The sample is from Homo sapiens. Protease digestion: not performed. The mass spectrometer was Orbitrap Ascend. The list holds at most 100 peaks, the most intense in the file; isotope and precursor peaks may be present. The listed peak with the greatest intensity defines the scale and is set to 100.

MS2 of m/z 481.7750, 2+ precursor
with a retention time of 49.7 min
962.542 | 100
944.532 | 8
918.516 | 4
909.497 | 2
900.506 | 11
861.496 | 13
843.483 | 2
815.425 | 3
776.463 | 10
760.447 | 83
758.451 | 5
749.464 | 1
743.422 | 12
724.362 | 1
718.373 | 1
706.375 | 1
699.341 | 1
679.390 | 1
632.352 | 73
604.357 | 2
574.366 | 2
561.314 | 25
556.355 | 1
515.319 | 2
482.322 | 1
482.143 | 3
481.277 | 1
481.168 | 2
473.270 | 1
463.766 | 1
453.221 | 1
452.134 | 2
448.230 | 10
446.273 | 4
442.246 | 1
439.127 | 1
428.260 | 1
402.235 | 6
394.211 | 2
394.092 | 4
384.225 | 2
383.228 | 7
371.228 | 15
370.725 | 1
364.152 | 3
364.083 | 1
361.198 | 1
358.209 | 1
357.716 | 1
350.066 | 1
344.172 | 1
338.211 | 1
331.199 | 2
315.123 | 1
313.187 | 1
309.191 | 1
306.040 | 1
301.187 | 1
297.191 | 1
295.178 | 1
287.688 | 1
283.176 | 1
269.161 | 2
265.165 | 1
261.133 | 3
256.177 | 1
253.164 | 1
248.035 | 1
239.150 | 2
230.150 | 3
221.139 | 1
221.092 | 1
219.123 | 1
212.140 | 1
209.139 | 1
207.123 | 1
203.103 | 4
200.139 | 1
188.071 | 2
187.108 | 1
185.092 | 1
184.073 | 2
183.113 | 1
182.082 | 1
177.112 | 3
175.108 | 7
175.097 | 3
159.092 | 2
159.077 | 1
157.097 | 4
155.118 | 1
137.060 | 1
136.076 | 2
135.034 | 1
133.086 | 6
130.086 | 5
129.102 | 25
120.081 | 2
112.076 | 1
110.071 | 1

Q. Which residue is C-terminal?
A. Residue: tryptophan (W).

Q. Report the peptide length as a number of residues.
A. The peptide is 8 residues long.

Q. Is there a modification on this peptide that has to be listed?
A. No, there is none to report.

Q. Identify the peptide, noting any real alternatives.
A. TTKAISRW
Reliability: 99%
Other contenders: none

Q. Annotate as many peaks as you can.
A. Imm-W = 159.092, a2 = 175.108, b2-H2O = 185.092, int. KA = 200.139, b2 = 203.103, int. TK-H2O = 212.140, int. TK = 230.150, int. TKA-H2O = 283.176, int. TKA = 301.187, b3-H2O = 313.187, b3 = 331.199, y2-NH3 = 344.172, y2 = 361.198, b7-H2O^2+ = 370.725, b4-H2O = 384.225, b4 = 402.235, int. AISR = 428.260, y3 = 448.230, b5 = 515.319, y4 = 561.314, y5 = 632.352, y6-NH3 = 743.422, b7 = 758.451, y6 = 760.447, y7-H2O = 843.483, y7 = 861.496, parent = 962.542